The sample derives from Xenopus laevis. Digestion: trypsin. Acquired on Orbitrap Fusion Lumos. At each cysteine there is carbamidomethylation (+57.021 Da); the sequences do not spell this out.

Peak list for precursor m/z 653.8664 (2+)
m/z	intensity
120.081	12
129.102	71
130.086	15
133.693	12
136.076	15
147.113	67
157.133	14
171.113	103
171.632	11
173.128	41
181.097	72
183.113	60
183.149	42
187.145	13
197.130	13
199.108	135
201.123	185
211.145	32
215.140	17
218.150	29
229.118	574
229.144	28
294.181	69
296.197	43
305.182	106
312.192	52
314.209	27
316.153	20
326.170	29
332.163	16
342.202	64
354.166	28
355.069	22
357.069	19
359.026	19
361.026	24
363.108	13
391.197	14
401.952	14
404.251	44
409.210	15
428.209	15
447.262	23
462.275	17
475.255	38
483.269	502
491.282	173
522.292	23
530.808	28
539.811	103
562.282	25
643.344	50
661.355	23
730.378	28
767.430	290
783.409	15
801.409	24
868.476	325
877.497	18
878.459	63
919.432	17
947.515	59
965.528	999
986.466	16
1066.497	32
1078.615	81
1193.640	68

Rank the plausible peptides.
LDLPTLYSVSAK
Probability: 0.99

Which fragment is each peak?
147.113 (y_1+), 218.150 (y_2+), 305.182 (y_3+), 404.251 (y_4+), 491.282 (y_5+), 767.430 (y_7+), 868.476 (y_8+), 965.528 (y_9+), 483.269 (y_9++), 1078.615 (y_10+), 539.811 (y_10++), 1193.640 (y_11+), 229.118 (b_2+), 342.202 (b_3+), 129.102 (y_1-H2O+), 130.086 (y_1-NH3+), 947.515 (y_9-H2O+), 530.808 (y_10-H2O++), 522.292 (b_5-H2O+), 201.123 (a_2+), 314.209 (a_3+), 171.113 (internal PT-CO), 181.097 (internal PT-H2O), 183.149 (internal LP-CO), 187.145 (internal TL-CO), 197.130 (internal TL-H2O), 199.108 (internal PT), 211.145 (internal LP), 215.140 (internal TL), 294.181 (internal LPT-H2O), 312.192 (internal LPT), 326.170 (internal DLP), 475.255 (internal PTLY), 661.355 (internal PTLYSV), 136.076 (imm(Y))

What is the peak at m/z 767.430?
m/z 767.430 represents y_7+, namely the last 7 residues (LYSVSAK), charge 1+.

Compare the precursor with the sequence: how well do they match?
The m/z should be 653.8663 in theory, so the error is +0.2 ppm.

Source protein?
ATPase family, AAA domain containing 2B L homeolog isoform X1 (atad2b.L, A0A1L8GBQ6), residues 766 to 777 (not unique: other genes encoding it, 2).